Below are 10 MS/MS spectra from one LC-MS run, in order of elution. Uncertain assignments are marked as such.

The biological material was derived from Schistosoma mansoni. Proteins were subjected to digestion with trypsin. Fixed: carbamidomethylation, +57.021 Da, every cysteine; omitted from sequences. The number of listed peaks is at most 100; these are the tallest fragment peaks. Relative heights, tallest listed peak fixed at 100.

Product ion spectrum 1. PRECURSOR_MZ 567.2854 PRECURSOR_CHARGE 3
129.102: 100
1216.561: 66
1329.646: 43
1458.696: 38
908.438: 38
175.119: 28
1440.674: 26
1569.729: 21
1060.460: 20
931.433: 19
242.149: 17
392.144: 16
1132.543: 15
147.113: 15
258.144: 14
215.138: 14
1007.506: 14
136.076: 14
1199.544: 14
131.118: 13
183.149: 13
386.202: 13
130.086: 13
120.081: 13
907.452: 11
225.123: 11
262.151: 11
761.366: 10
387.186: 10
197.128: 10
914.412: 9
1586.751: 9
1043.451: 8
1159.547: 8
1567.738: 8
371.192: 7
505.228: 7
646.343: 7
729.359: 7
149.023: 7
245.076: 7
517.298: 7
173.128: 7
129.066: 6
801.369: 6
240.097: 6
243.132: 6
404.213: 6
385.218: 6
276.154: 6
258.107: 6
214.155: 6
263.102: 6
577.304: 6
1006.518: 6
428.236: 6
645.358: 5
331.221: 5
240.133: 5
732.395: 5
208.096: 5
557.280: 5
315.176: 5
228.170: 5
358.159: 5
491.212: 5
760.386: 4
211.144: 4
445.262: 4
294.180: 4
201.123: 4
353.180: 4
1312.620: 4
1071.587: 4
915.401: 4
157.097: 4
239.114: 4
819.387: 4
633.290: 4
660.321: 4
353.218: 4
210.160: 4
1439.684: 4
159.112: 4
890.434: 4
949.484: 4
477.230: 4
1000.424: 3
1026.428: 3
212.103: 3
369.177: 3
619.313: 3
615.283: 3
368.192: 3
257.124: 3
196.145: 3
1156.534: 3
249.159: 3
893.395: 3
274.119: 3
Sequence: LQQIGVENNEENRR isolated at M+1
Estimated probability: 45%
Lower-ranked matches: LQ[+0.9840]QIGVENNEENRR, 25%; LQQ[+0.9840]IGVENNEENRR, 20%
Fragment matches (top candidate): {"y10": 1216.561, "y11": 1329.646, "y1": 175.119, "y12-17": 1440.674, "y7": 931.433, "b2": 242.149, "y10-17": 1199.544, "b2-17": 225.123, "y7-17": 914.412, "y8-17": 1043.451, "y9": 1159.547, "y13-18": 1567.738, "y12(2+)": 729.359, "a2": 214.155, "y3-17": 428.236, "y2": 331.221, "y4-17": 557.280, "y3": 445.262, "b3-17": 353.180, "y11-17": 1312.620, "y12-18": 1439.684}

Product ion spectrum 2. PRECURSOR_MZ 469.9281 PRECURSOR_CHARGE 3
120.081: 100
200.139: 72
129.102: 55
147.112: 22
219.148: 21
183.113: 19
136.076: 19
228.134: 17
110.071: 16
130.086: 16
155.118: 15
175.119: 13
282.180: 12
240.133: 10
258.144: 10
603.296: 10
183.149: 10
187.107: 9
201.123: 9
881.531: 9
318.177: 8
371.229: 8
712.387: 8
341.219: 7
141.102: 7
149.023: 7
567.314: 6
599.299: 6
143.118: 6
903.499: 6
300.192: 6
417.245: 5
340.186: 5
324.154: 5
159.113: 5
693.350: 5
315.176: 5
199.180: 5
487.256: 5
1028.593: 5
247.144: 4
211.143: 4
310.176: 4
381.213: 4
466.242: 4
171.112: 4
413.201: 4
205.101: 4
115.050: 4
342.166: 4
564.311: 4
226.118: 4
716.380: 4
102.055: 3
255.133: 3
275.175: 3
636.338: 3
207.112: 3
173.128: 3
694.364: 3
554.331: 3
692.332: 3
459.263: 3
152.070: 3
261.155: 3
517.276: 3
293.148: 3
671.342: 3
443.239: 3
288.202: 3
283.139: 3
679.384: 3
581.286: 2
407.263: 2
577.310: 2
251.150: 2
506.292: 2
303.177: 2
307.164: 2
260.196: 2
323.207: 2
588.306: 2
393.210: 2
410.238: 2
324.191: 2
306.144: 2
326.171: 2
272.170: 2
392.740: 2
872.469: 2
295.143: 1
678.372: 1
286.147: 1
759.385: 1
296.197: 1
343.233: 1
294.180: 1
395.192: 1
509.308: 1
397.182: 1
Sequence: FVEKPIEFVGNK isolated at M+1
Estimated probability: 98%
Theoretical neutral mass: 1405.7606 Da
Fragment matches: {"imm F": 120.081, "y1-18": 129.102, "y1": 147.112, "a2": 219.148, "y1-17": 130.086, "y3": 318.177, "y8": 903.499, "y4": 417.245, "int. PIE": 340.186, "y6": 693.350, "b4-17": 487.256, "b2": 247.144, "y5": 564.311, "imm E": 102.055, "y2": 261.155, "y8-18(2+)": 443.239}

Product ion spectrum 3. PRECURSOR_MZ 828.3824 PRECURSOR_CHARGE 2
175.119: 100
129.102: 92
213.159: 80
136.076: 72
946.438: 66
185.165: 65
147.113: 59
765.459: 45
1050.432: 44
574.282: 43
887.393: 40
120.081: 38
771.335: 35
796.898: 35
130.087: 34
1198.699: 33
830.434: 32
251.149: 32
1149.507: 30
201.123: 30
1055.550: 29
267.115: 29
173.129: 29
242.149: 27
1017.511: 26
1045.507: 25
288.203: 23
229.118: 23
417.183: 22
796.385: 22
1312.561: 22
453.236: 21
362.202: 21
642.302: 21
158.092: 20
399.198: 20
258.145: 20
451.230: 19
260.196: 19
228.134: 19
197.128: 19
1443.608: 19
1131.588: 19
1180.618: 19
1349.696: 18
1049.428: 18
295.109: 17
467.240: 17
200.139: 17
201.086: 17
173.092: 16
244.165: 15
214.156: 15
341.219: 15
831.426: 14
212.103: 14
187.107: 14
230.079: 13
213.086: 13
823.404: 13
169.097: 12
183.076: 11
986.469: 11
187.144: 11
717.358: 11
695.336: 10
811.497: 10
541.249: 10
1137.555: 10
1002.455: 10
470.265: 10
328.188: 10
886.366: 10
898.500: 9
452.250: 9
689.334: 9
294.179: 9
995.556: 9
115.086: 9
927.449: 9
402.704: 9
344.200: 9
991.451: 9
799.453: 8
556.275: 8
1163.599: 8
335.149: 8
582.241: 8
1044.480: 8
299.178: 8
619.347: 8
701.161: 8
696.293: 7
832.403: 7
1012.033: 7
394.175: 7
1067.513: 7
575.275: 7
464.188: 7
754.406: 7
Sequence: IVMYVYDETHNDR isolated at M+1
Estimated probability: 99%
Theoretical neutral mass: 1653.7457 Da
Fragment matches: {"y1": 175.119, "b2": 213.159, "imm Y": 136.076, "a2": 185.165, "y8 13C": 1050.432, "y6": 771.335, "y5": 642.302, "y1-17": 158.092, "y8": 1049.428, "y4": 541.249, "y7": 886.366, "b3": 344.200}

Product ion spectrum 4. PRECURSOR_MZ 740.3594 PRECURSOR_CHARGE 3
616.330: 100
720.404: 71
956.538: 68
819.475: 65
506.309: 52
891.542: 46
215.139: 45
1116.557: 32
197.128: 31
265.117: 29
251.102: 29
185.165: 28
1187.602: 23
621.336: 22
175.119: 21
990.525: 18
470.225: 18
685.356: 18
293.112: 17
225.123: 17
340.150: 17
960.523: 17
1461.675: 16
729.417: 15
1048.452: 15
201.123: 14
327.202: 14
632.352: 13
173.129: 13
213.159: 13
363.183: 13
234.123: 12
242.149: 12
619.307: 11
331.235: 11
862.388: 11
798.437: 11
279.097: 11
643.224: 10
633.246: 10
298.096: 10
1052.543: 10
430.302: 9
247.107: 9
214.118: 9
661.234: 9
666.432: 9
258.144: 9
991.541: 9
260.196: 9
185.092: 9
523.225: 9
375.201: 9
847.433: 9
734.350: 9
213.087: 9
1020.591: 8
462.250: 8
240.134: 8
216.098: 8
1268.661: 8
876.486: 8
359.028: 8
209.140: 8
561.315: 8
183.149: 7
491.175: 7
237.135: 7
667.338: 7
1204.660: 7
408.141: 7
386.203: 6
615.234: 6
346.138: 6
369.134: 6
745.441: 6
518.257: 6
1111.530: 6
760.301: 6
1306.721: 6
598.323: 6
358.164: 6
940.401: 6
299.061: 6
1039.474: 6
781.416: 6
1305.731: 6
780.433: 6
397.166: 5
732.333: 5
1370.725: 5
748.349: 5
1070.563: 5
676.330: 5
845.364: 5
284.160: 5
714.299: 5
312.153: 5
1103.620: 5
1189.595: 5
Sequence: EIDYETVTTM[+15.9949]EPQHVVAIK
Estimated probability: 90%
Theoretical neutral mass: 2218.0828 Da
Fragment matches: {"y8": 891.542, "a2": 215.139, "y12(2+)": 685.356, "b2-18": 225.123, "b3-18": 340.150, "y3": 331.235, "y4": 430.302, "y6": 666.432, "y2": 260.196, "precursor-18(3+)": 734.350, "y9": 1020.591, "y11": 1268.661, "b3": 358.164, "y10-64": 1103.620}

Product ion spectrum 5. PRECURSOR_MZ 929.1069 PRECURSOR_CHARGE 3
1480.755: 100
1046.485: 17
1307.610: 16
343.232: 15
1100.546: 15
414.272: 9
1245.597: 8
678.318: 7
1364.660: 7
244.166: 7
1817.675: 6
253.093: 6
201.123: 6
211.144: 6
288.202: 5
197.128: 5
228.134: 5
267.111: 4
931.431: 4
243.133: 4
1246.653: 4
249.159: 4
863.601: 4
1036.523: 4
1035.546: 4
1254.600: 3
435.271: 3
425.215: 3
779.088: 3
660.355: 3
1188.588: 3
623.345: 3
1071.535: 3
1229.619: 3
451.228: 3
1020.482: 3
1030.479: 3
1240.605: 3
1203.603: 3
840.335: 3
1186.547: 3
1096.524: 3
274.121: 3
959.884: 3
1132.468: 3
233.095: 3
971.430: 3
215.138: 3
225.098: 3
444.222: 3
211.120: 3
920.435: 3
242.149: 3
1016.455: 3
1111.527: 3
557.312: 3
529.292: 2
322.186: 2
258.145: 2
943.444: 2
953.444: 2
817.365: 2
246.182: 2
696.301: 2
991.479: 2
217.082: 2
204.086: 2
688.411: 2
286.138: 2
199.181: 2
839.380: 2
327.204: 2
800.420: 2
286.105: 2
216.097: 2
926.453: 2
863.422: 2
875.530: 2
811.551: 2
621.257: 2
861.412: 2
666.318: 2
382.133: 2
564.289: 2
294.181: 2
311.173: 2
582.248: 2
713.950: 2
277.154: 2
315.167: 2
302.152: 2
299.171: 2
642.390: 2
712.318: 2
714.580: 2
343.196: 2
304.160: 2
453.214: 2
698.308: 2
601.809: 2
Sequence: SIDHENFQCHM[+15.9949]TEDGVLILDAPVK isolated at M+1
Estimated probability: 90%
Theoretical neutral mass: 2783.2895 Da
Fragment matches: {"y3": 343.232, "y4": 414.272, "b15": 1817.675, "b2": 201.123, "a4": 425.215, "b8": 971.430, "y5": 529.292, "y2": 246.182, "b6": 696.301, "b5": 582.248, "y6": 642.390, "b4": 453.214}

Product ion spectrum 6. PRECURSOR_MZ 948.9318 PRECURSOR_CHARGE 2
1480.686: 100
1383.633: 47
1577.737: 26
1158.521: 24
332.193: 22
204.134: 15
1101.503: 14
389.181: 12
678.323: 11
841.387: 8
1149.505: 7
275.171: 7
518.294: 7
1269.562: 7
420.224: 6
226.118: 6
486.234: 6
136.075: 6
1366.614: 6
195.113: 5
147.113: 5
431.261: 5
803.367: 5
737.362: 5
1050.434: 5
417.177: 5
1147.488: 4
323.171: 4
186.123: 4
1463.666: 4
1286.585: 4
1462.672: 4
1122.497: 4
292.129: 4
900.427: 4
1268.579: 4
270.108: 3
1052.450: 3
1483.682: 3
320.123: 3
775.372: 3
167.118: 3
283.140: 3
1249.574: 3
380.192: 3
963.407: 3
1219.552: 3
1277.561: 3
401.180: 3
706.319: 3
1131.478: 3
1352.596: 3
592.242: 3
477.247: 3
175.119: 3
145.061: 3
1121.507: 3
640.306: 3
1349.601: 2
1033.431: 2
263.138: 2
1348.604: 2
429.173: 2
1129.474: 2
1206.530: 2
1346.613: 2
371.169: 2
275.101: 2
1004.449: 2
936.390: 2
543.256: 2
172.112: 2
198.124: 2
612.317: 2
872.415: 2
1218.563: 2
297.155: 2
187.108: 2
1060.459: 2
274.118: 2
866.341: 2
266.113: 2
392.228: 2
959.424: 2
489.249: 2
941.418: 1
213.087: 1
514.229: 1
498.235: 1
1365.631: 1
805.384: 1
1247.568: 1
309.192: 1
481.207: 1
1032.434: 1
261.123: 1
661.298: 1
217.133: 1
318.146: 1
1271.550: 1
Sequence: N[+0.9840]GFPPPQGPYYCSVGAGK
Estimated probability: 95%
Theoretical neutral mass: 1895.8512 Da
Fragment matches: {"y14": 1480.686, "y13": 1383.633, "y15": 1577.737, "y11": 1158.521, "y4": 332.193, "y2": 204.134, "y10": 1101.503, "a4": 389.181, "y7": 678.323, "y8": 841.387, "y3": 275.171, "y6": 518.294, "y12-17": 1269.562, "int. PPPQ": 420.224, "int. PQ": 226.118, "a5": 486.234, "imm Y": 136.075, "y13-17": 1366.614, "int. PP": 195.113, "y1": 147.113, "y5": 431.261, "b4": 417.177, "int. PPQ": 323.171, "y2-18": 186.123, "y14-17": 1463.666, "y12": 1286.585, "y14-18": 1462.672, "a3": 292.129, "y12-18": 1268.579, "b3": 320.123, "int. PP-28": 167.118, "int. PQG": 283.140, "int. PPQG": 380.192, "int. PQGPYY": 706.319, "int. PPPQG": 477.247, "a2": 145.061, "int. PPQGPY": 640.306, "y9": 1004.449, "int. PQGPY": 543.256, "int. PQ-28": 198.124, "y2-17": 187.108, "b5": 514.229, "y13-18": 1365.631, "int. GPYY": 481.207, "int. PY": 261.123, "y7-17": 661.298, "int. GPY": 318.146}

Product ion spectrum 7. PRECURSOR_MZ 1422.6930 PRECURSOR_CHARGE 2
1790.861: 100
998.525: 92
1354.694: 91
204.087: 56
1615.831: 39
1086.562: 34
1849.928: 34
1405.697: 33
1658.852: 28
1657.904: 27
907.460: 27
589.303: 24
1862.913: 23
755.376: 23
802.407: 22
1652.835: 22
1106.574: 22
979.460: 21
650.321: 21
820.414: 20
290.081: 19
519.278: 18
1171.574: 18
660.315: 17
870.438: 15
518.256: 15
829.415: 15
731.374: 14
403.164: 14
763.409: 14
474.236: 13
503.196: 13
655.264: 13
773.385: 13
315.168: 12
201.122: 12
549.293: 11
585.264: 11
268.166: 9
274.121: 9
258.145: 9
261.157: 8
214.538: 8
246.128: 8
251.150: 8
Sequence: DLLM[+15.9949]SMGSAAPSAVAAPTSAPVAAAAGGGAEK isolated at M+1
Estimated probability: 30%
Lower-ranked matches: DLLMSM[+15.9949]GSAAPSAVAAPTSAPVAAAAGGGAEK isolated at M+1, 30%; other, 40%
The peaks do not settle the modification site.
Fragment matches (top candidate): {"y12": 998.525, "y16": 1354.694, "y7": 589.303, "y10": 802.407, "y6": 518.256, "y9": 731.374, "a2": 201.122, "int. APV": 268.166, "y2-18": 258.145}

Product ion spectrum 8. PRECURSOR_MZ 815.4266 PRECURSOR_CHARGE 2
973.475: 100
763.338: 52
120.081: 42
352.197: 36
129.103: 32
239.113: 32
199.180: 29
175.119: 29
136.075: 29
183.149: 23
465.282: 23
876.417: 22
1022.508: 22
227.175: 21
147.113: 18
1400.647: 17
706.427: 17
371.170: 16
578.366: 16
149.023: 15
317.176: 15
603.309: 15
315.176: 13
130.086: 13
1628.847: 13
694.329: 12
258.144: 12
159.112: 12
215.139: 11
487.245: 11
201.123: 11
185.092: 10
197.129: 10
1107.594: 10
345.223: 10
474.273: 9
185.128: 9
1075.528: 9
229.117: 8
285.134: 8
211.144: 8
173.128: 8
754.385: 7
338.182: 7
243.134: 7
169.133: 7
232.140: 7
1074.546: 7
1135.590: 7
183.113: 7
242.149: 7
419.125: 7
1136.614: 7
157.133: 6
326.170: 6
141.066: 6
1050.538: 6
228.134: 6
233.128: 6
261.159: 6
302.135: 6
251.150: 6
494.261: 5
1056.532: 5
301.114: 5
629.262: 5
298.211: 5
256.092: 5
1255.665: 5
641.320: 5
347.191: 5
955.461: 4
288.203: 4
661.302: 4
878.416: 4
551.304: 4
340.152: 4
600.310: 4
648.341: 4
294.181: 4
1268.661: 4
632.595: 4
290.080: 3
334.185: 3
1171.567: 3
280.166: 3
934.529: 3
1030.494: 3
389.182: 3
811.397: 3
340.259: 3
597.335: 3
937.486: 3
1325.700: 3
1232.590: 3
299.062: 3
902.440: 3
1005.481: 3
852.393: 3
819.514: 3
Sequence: RFGFADGTLGLFAEK isolated at M+1
Estimated probability: 90%
Theoretical neutral mass: 1627.8358 Da
Fragment matches: {"imm F": 120.081, "y1-18": 129.103, "b10": 1022.508, "y1": 147.113, "y1-17": 130.086, "precursor": 1628.847, "b6": 694.329, "y2-18": 258.144, "a11": 1107.594, "b11": 1135.590, "y10": 1050.538, "y4": 494.261, "y3": 347.191, "y12": 1268.661, "b10-17": 1005.481, "b8": 852.393}

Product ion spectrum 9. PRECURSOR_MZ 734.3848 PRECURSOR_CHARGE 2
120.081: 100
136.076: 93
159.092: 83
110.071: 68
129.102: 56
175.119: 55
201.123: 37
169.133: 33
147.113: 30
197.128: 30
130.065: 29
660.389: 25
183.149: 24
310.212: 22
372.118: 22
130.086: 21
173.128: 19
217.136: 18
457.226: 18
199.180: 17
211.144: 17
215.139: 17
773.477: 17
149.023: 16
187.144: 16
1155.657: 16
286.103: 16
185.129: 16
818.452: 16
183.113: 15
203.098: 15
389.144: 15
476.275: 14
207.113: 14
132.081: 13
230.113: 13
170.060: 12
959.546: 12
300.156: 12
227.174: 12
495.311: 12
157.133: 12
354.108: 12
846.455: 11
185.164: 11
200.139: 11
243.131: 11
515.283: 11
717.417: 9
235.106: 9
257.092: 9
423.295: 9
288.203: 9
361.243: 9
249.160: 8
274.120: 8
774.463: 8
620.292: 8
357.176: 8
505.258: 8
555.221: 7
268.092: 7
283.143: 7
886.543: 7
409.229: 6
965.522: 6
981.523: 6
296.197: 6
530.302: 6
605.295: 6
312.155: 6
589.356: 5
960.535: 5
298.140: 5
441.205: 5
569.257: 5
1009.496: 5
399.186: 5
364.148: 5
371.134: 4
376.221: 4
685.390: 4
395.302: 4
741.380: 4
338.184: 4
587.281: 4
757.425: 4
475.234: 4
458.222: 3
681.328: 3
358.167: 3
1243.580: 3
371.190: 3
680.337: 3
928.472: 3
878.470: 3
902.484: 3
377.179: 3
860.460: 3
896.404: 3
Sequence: WSDLFTGAIDLTK isolated at M+1
Estimated probability: 99%
Theoretical neutral mass: 1465.7453 Da
Fragment matches: {"imm F": 120.081, "imm W": 159.092, "y1-18": 129.102, "y1": 147.113, "y6": 660.389, "y1-17": 130.086, "y8": 818.452, "b3": 389.144, "y4": 476.275, "int. TGA": 230.113, "int. AID": 300.156, "y7": 717.417, "y3": 361.243, "b2": 274.120, "int. GAID": 357.176, "y9": 965.522, "y5": 589.356, "b3-18": 371.134, "int. FTGA": 377.179}

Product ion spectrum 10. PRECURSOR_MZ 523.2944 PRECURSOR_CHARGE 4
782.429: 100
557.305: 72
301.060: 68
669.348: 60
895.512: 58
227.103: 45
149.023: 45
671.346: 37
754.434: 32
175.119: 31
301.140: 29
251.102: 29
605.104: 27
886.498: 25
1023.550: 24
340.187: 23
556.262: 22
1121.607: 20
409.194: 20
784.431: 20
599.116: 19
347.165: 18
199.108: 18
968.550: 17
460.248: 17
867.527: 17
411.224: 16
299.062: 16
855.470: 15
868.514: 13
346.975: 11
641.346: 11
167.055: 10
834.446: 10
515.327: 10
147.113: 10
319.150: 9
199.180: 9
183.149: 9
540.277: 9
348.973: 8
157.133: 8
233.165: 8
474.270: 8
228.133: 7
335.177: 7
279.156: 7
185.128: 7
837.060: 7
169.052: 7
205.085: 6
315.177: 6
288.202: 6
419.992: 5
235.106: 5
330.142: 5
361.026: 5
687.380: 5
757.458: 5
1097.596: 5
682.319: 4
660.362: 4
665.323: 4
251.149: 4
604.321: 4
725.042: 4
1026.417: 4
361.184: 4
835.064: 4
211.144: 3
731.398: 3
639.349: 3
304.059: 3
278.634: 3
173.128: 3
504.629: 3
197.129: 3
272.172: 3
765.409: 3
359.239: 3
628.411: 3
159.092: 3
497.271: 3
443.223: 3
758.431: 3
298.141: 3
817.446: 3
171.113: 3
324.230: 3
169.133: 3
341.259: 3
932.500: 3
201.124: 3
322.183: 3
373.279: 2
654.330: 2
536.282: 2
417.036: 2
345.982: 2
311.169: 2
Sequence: RHDFLLIPELAINPLGDR isolated at M+1
Estimated probability: 99%
Theoretical neutral mass: 2088.1480 Da
Fragment matches: {"b6": 782.429, "y5": 557.305, "b5": 669.348, "b7": 895.512, "int. PE": 227.103, "y6": 671.346, "a6": 754.434, "y1": 175.119, "int. IPE": 340.187, "b4": 556.262, "b9": 1121.607, "b3": 409.194, "y7": 784.431, "y3": 347.165, "int. PE-28": 199.108, "y9": 968.550, "y4": 460.248, "int. PELA": 411.224, "y8": 855.470, "int. IP-28": 183.149, "y5-17": 540.277, "int. LA-28": 157.133, "int. IN": 228.133, "b5(2+)": 335.177, "y5(2+)": 279.156, "int. LA": 185.128, "y3-17": 330.142, "y10": 1097.596, "int. IP": 211.144, "b4(2+)": 278.634, "b6-17": 765.409, "y4-17": 443.223, "int. LG": 171.113, "int. LIP": 324.230}